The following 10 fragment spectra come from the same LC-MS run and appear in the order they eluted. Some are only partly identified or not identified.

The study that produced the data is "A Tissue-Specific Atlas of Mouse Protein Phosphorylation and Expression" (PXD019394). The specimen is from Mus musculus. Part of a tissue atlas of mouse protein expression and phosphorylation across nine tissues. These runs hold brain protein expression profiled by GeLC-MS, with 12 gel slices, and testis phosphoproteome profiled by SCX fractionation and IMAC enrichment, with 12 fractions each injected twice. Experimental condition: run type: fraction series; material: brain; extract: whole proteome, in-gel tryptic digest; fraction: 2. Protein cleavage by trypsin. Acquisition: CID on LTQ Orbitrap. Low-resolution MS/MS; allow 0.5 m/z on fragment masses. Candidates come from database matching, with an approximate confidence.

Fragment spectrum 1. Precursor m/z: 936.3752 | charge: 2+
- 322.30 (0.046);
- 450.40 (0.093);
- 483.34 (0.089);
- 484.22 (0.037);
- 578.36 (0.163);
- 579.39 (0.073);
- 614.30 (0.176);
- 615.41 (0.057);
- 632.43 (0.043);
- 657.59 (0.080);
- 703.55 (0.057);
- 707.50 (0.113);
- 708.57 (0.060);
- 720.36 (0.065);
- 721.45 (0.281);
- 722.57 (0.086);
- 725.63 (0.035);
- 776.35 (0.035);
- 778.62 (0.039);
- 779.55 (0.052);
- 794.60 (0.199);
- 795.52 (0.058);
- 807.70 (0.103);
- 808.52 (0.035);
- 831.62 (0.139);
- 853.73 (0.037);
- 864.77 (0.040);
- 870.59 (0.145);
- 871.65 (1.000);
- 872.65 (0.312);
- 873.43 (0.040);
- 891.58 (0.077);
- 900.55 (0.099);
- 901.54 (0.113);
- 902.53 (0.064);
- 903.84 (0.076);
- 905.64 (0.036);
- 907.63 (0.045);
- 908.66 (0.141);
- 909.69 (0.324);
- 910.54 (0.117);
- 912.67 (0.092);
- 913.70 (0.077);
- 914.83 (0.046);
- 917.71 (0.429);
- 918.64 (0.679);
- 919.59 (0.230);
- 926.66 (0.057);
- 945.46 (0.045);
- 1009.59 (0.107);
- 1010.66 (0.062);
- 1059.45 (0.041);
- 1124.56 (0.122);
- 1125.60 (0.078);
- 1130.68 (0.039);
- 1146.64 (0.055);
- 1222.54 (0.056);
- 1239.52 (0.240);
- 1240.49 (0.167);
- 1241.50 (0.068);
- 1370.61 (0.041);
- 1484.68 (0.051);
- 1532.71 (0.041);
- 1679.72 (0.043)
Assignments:
y2: 322.30
y3: 450.40
y4: 578.36
y5: 707.50
y6: 794.60
y7: 908.66
y8: 1009.59
y9: 1124.56
y10: 1239.52
y11: 1370.61
y12: 1484.68
y13++: 807.70
y14++: 871.65
b5: 632.43
y6-H2O: 776.35
y7-NH3: 891.58
y10-NH3: 1222.54
b4-H2O: 483.34
b5-H2O: 614.30
b8-H2O: 945.46
b9-H2O: 1059.45
b10-H2O: 1146.64
b13-NH3: 1532.71
b14-NH3: 1679.72
y4 M+1: 579.39
y5 M+1: 708.57
y6 M+1: 795.52
y8 M+1: 1010.66
y9 M+1: 1125.60
y10 M+1: 1240.49
Proposed sequence: EQENMDDTNSEQQFR at M+1
Probability: 90%
Alternatives: none found
Formula: C73H111N23O33S
Intensity explained: 47%
Protein: Protein furry homolog (Fry, E9Q8I9)
Measured neutral mass: 1870.736 Da (M+1 peak)
Stretches of unproven order: F14-R15

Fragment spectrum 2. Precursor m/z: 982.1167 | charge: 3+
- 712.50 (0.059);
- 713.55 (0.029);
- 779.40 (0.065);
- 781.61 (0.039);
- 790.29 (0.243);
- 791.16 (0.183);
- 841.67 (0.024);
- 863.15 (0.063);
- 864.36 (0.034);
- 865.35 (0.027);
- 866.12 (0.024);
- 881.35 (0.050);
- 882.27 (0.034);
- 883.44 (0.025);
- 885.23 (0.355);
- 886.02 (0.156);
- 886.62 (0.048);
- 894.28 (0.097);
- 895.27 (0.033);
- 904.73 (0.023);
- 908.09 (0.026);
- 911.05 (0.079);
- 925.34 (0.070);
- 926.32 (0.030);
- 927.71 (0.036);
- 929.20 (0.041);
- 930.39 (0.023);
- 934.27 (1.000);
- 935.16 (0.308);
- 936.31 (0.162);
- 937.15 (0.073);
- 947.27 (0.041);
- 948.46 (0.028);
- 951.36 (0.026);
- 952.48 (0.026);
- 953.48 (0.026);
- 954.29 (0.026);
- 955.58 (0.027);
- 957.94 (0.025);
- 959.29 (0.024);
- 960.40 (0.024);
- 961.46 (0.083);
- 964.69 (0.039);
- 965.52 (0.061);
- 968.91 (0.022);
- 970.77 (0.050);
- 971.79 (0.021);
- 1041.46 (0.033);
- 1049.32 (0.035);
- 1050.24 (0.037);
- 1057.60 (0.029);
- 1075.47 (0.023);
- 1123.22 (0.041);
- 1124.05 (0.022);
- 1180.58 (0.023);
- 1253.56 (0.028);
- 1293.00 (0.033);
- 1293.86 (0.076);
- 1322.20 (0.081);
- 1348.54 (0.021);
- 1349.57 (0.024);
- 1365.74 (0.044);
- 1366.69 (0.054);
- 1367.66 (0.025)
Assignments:
y14++: 790.29
y26+++: 934.27
b11: 1075.47
Proposed sequence: SGASGPENFQ[Deamidated]VGSM[Oxidation]PPAQQQITSGQMHR
Probability: 35%
Alternatives: SGASGPEN[Deamidated]FQVGSM[Oxidation]PPAQQQITSGQMHR (15%)
The fragments leave the site open.
Measured neutral mass: 2943.328 Da

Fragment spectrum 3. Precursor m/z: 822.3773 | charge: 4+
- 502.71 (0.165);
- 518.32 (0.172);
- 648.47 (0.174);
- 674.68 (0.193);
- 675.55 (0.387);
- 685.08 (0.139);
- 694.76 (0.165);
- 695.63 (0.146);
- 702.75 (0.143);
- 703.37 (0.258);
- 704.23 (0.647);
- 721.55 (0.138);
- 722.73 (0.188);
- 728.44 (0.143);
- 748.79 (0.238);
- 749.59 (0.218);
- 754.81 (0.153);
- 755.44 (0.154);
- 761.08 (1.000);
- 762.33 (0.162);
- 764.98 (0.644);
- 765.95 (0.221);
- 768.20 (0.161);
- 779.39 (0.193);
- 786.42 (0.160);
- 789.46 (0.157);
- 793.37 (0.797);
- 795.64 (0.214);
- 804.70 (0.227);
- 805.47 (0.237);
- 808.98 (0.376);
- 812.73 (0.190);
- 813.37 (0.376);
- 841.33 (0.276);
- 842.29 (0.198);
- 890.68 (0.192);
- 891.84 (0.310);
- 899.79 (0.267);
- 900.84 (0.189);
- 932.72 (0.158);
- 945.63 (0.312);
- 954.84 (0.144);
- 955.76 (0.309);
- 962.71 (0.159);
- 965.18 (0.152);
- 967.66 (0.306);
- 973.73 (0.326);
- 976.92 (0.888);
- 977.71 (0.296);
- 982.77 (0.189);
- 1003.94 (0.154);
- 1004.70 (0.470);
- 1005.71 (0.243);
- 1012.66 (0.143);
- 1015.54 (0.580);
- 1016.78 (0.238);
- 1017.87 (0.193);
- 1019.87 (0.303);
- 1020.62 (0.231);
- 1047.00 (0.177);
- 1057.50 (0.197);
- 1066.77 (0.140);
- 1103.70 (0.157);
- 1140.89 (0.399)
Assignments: no assignments
Proposed sequence: unassigned
Measured neutral mass: 3285.480 Da

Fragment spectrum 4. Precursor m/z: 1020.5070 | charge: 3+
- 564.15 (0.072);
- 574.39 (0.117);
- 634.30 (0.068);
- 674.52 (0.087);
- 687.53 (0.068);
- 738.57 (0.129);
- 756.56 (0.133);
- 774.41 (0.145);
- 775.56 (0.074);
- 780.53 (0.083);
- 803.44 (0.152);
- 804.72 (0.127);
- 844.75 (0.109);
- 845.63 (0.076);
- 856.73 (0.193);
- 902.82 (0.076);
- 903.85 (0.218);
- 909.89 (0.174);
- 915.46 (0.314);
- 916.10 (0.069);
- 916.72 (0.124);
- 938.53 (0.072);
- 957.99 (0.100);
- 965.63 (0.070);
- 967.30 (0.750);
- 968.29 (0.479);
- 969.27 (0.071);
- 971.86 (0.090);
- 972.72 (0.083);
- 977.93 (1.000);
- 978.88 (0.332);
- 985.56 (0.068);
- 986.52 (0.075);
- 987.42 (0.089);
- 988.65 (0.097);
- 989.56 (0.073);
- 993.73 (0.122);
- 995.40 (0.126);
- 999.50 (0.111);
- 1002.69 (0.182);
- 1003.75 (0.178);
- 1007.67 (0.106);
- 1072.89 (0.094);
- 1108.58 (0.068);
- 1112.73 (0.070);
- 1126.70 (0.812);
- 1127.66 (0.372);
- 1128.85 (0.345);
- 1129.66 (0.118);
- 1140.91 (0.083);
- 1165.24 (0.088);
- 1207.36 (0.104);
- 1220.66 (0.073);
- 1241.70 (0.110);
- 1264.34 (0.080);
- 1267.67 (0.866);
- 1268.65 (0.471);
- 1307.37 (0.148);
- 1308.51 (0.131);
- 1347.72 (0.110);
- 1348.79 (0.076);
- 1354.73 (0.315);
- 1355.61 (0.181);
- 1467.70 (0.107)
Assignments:
y8: 803.44
y9: 916.72
y11: 1126.70
y11++: 564.15
y12: 1241.70
y16++: 856.73
y22++: 1207.36
y24++: 1307.37
y27+++: 977.93
b13: 1347.72
b13++: 674.52
b17++: 909.89
b18++: 967.30
y11-H2O: 1108.58
y13-H2O: 1354.73
b18-H2O++: 957.99
y11 M+1: 1127.66
b13 M+1: 1348.79
y13-H2O M+1: 1355.61
Proposed sequence: GAPGYSLDQAHHLPIEMDPLIANNSGVNK at M+1
Probability: 55%
Alternatives: GAPGYSLDQ[Deamidated]AHHLPIEMDPLIANNSGVNK (25%)
Either deamidation, or the instrument picked a heavier isotope.
Measured neutral mass: 3058.499 Da (M+1 peak)

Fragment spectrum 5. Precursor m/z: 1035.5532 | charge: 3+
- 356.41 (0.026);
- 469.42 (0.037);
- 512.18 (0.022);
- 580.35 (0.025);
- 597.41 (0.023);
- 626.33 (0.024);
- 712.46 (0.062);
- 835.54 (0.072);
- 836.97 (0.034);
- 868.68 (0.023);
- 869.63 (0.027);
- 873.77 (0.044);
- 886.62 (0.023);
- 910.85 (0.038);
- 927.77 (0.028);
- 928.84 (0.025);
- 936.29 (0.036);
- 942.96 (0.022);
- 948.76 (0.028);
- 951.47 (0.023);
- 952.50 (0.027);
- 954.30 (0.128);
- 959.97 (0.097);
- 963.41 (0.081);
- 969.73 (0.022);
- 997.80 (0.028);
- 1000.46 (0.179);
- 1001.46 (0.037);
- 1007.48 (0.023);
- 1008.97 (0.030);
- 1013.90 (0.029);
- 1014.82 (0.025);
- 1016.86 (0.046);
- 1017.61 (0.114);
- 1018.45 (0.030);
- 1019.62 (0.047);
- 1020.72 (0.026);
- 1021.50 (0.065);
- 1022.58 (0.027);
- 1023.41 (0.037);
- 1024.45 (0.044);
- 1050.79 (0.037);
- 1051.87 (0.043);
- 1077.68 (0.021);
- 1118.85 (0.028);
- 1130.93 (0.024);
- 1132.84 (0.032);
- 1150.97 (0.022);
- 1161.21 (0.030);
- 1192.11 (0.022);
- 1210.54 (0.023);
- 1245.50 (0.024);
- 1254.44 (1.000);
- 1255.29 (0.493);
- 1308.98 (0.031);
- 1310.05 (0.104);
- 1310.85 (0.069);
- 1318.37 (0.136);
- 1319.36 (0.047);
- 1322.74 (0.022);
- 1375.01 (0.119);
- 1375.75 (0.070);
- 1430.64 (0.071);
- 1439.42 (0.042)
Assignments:
y5: 626.33
y9: 1050.79
y17++: 963.41
y22++: 1254.44
y23++: 1318.37
y24++: 1375.01
y25+++: 959.97
b4: 469.42
b5: 597.41
b8: 951.47
y23-NH3++: 1310.05
b5-NH3: 580.35
Proposed sequence: NIQLQPEQLDC[Carbamidomethyl]GAAHLQHPLTILQPLR at M+1
Probability: 40%
Alternatives: NIQLQPEQLDC[Carbamidomethyl]GAAHLQ[Deamidated]HPLTILQPLR (35%); NIQLQPEQLDC[Carbamidomethyl]GAAHLQHPLTILQ[Deamidated]PLR (5%)
Measured neutral mass: 3103.638 Da (M+1 peak)

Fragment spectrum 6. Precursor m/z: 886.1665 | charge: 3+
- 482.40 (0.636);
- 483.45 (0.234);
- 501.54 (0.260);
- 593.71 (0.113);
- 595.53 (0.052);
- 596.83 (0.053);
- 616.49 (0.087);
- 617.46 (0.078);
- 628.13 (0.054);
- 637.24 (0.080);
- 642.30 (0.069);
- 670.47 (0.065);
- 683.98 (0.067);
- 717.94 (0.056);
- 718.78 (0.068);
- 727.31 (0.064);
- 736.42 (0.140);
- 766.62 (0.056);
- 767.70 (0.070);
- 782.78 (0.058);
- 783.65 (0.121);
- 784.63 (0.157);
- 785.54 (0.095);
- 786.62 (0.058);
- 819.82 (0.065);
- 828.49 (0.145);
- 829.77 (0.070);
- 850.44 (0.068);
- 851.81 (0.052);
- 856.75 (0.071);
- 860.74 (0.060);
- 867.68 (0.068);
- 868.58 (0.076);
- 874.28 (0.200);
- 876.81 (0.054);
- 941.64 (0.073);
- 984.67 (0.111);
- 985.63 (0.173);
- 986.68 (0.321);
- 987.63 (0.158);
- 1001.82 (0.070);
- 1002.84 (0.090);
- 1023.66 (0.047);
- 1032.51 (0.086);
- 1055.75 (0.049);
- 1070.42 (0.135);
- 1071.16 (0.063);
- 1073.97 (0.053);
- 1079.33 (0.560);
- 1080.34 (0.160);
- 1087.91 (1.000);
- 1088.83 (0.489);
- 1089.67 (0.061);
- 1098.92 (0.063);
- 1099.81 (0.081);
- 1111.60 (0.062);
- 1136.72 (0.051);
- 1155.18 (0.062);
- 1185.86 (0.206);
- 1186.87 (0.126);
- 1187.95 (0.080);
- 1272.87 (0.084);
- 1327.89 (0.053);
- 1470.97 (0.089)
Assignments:
y4: 482.40
y9: 1001.82
y9++: 501.54
y11: 1185.86
y11++: 593.71
y12: 1272.87
y12++: 637.24
y21++: 1079.33
b6: 670.47
b7: 783.65
b9: 941.64
b14++: 736.42
b16++: 828.49
b21++: 1087.91
y9-NH3: 984.67
y21-H2O++: 1070.42
y4 M+1: 483.45
y11 M+1: 1186.87
Proposed sequence: IRDN[Deamidated]LGISADNLTSPSPPVLIPPLR
Probability: 70%
Alternatives: IRDNLGISADN[Deamidated]LTSPSPPVLIPPLR (15%)
The fragments leave the site open.
Protein: Ral GTPase-activating protein subunit alpha-1 (Ralgapa1, Q6GYP7)
Measured neutral mass: 2655.478 Da

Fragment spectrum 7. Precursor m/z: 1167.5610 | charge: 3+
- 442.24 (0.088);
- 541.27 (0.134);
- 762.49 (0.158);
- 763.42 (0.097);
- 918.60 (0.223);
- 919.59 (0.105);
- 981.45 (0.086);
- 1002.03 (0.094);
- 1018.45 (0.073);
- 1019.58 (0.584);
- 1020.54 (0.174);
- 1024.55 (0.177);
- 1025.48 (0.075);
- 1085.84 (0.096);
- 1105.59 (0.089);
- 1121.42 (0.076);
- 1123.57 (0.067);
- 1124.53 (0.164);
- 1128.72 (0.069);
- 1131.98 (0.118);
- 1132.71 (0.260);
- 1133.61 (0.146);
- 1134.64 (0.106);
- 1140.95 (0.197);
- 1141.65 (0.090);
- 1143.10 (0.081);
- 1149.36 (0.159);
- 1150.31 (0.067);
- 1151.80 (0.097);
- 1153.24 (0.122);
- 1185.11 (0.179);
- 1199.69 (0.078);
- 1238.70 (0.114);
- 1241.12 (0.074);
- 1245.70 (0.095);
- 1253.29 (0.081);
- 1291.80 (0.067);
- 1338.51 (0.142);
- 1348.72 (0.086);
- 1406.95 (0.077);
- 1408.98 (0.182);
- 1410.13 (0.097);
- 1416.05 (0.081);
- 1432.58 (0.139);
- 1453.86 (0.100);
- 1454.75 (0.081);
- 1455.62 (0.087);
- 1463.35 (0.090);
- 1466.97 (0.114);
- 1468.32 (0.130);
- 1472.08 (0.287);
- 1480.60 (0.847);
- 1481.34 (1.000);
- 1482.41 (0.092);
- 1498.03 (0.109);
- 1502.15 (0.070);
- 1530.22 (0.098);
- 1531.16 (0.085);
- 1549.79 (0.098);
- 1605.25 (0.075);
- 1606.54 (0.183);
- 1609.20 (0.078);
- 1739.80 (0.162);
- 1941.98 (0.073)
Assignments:
y6: 762.49
y8: 918.60
y9: 1019.58
y11: 1245.70
y18++: 981.45
y19++: 1024.55
y26++: 1432.58
y27++: 1480.60
y28++: 1530.22
b3: 442.24
b4: 541.27
b9: 1124.53
b12: 1453.86
b15: 1739.80
b20++: 1128.72
b21++: 1185.11
y21-H2O++: 1123.57
y10 or y21++: 1132.71
y6 M+1: 763.42
y8 M+1: 919.59
y9 M+1: 1020.54
b12 M+1: 1454.75
Proposed sequence: MYFVPPPYELSESQASEN[Deamidated]GQLITGVQQTTER
Probability: 75%
Alternatives: none found
Measured neutral mass: 3499.661 Da

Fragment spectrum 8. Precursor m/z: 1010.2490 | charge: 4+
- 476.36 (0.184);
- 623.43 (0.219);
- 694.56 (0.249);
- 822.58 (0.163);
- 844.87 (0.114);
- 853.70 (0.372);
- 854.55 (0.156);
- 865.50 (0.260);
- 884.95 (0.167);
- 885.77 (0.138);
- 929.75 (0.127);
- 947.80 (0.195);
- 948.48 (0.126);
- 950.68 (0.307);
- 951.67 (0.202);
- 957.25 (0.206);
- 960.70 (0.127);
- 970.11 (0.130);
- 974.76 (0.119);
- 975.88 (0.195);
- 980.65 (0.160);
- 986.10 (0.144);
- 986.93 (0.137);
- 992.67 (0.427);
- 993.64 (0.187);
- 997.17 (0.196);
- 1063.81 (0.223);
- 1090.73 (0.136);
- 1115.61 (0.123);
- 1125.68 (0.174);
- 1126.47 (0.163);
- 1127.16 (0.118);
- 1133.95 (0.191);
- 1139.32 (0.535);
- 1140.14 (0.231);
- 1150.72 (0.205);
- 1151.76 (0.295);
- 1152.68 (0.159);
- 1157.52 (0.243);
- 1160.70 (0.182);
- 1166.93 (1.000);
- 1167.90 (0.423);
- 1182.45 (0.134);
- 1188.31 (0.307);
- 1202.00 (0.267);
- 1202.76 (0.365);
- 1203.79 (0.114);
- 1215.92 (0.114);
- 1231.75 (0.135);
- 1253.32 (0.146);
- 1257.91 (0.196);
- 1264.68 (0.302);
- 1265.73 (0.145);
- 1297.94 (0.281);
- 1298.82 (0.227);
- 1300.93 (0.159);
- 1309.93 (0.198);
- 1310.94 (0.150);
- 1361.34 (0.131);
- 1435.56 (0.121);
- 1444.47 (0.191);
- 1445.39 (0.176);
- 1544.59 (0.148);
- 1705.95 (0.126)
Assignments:
y4: 476.36
y5: 623.43
y6: 694.56
y7: 822.58
y8: 950.68
y9: 1063.81
y10: 1150.72
y22++: 1166.93
y23++: 1202.76
y37+++: 1264.68
b8: 865.50
b11: 1160.70
b12: 1231.75
b17: 1705.95
b17++: 853.70
y24-H2O++: 1257.91
y8 M+1: 951.67
Proposed sequence: VFTSDISDPVVASTSQAPGMN[Deamidated]LSHSASSLSLQQAFSELK
Probability: 50%
Alternatives: VFTSDISDPVVASTSQAPGMNLSHSASSLSLQQAFSELK at M+1 (30%); VFTSDISDPVVASTSQAPGMNLSHSASSLSLQ[Deamidated]QAFSELK (5%)
Protein: Serine/threonine-protein kinase WNK1 (Wnk1, P83741)
Measured neutral mass: 4036.967 Da

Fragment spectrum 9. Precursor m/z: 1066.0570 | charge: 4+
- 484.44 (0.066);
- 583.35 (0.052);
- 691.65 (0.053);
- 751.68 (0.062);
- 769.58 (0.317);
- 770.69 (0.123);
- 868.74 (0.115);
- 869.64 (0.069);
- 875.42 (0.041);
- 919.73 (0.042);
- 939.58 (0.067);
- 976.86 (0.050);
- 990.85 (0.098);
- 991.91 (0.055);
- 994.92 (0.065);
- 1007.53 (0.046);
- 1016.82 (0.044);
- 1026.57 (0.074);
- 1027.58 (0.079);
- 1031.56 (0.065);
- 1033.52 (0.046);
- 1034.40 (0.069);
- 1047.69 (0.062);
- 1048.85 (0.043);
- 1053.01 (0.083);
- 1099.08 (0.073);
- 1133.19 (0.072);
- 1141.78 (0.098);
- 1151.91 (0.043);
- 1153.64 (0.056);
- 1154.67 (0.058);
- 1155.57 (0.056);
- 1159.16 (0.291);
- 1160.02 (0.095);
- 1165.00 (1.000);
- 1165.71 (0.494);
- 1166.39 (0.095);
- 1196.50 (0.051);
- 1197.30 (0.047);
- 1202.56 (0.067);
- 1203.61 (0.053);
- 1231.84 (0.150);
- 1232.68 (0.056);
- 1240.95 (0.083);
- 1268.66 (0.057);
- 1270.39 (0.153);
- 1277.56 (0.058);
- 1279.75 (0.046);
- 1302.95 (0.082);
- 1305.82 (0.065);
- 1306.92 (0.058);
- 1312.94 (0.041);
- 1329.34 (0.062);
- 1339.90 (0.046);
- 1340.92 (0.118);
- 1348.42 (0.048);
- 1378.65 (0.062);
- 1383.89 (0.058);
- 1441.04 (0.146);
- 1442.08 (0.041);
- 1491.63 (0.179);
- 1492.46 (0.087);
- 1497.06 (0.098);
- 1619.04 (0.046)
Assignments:
y4: 484.44
y5: 583.35
y8: 868.74
y9: 939.58
y10: 1026.57
y11: 1154.67
y12: 1268.66
y13++: 691.65
y14: 1497.06
y18++: 919.73
y22++: 1141.78
y24++: 1240.95
y28++: 1491.63
y33+++: 1165.00
y35+++: 1231.84
y36+++: 1270.39
y38+++: 1340.92
b7: 769.58
b11: 1151.91
b18++: 990.85
b27++: 1441.04
y33-H2O+++: 1159.16
b7-H2O: 751.68
b7 M+1: 770.69
y8 M+1: 869.64
Proposed sequence: KLLVDSLPPSTKPFQEAQSELN[Deamidated]QAAADLNQSAGEVVHATR
Probability: 35%
Alternatives: KLLVDSLPPSTKPFQEAQ[Deamidated]SELNQAAADLNQSAGEVVHATR (15%); KLLVDSLPPSTKPFQEAQSELNQ[Deamidated]AAADLNQSAGEVVHATR (15%); KLLVDSLPPSTKPFQ[Deamidated]EAQSELNQAAADLNQSAGEVVHATR (10%)
The fragments leave the site open.
Measured neutral mass: 4260.199 Da

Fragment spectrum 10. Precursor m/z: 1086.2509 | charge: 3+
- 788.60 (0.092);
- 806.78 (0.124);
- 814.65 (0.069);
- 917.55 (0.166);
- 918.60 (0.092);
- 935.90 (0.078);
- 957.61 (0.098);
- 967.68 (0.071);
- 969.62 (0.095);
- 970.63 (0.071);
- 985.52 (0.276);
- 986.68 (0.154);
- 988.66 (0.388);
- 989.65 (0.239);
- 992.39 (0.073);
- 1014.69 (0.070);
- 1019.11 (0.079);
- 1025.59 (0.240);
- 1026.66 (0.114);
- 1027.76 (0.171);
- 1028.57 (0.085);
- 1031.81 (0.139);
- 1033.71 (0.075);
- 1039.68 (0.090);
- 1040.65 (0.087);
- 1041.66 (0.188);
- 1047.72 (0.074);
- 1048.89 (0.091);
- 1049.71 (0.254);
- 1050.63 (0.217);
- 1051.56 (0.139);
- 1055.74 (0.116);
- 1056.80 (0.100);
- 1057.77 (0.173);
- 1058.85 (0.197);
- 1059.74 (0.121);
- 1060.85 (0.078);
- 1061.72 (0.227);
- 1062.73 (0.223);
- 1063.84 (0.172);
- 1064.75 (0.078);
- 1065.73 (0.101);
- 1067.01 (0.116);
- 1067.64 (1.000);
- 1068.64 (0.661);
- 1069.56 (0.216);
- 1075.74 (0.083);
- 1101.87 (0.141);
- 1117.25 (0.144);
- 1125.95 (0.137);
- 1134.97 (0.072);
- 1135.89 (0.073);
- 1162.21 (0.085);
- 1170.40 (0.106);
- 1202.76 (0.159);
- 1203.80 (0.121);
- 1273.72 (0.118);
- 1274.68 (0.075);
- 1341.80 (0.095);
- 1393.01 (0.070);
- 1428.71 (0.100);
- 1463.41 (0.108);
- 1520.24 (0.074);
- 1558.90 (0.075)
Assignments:
y8: 788.60
y9: 917.55
y10: 988.66
y11: 1101.87
y12: 1202.76
y13: 1273.72
y16++: 806.78
y20++: 1027.76
b15: 1558.90
b27++: 1393.01
b28++: 1428.71
b30++: 1520.24
b10-H2O: 957.61
y9 M+1: 918.60
y10 M+1: 989.65
y13 M+1: 1274.68
Proposed sequence: RLSNVSSSGSIN[Deamidated]LLESPQLATLAEDVTAALAK
Probability: 60%
Alternatives: RLSN[Deamidated]VSSSGSINLLESPQLATLAEDVTAALAK (20%); RLSNVSSSGSINLLESPQ[Deamidated]LATLAEDVTAALAK (10%); RLSNVSSSGSINLLESPQLATLAEDVTAALAK at M+1 (5%)
Protein: Microtubule-associated protein 2 (Map2, P20357)
Measured neutral mass: 3255.731 Da